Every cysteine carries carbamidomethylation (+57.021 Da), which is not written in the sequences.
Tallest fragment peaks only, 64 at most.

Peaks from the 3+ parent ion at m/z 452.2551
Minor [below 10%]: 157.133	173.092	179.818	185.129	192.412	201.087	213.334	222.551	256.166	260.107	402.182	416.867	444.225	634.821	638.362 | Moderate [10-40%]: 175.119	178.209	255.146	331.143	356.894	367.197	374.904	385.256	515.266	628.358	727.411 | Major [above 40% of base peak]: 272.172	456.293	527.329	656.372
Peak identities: 527.329: y5, 456.293: y4, 272.172: y2, 656.372: y6, 727.411: y7, 385.256: y3, 255.146: y2-NH3, 515.266: b5, 331.143: b3, 175.119: y1, 201.087: internal-AE, 638.362: y6-H2O, 444.225: b4, 260.107: b2, 157.133: internal-AL-CO, 173.092: internal-AE-CO, 256.166: internal-ALA, 185.129: internal-AL
Likeliest peptide: MQALALAEAALPR
Probability: 99%
PTMs: none | Chemical formula: C59H103N17O17S | Calculated mass: 1353.7439 Da | Bond coverage: 11 of 12 | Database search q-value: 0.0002

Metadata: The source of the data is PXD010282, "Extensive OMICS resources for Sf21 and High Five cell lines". Species listed for the study: Spodoptera frugiperda and Trichoplusia ni. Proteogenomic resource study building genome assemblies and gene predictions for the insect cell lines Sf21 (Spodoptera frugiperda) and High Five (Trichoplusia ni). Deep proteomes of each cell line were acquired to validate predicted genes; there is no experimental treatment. Conditions of this sample: strain: High Five; material: cells; extract: tryptic peptides, high pH reversed-phase prefractionated; method: MaxQuant Andromeda peak list, HCD FTMS. For digestion, trypsin was used. Note that fragments of known charge are reported as if singly charged.